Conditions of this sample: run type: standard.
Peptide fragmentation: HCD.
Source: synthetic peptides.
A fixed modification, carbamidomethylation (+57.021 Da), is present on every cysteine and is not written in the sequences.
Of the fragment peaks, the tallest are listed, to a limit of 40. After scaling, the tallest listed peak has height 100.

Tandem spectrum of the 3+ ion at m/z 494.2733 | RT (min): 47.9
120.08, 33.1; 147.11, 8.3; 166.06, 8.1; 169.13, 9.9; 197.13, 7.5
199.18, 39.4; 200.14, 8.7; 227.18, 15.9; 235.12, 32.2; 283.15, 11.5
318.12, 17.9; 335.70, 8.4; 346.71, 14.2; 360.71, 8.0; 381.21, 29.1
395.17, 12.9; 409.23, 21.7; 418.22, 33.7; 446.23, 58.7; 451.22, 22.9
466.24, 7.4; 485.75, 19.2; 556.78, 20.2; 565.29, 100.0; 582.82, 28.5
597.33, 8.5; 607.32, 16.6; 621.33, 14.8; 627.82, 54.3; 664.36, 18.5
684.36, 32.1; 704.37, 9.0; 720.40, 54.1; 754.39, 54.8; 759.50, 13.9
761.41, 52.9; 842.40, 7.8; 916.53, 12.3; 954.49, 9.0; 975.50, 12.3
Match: LLAAHDVPVFGWR
Confidence: 0.99
Modifications: none
Molecular formula: C71H105N19O16
Precursor error: -0.4 ppm
Matched intensity: 63%
Cleavages seen: 9 of 12
Order taken from the database: G11-R13
Peak annotations:
mz,ion
565.29,y4+
627.82,y11++
720.40,b7+
761.41,y6+
199.18,a2+
418.22,y3+
120.08,imm F
684.36,y12++
381.21,y6++
409.23,b8++
556.78,y9++
664.36,y5+
227.18,b2+
621.33,b6+
395.17,int. AAHD
916.53,b9+
975.50,y8+
283.15,y4++
169.13,int. VP-CO
360.71,b7++
197.13,int. VP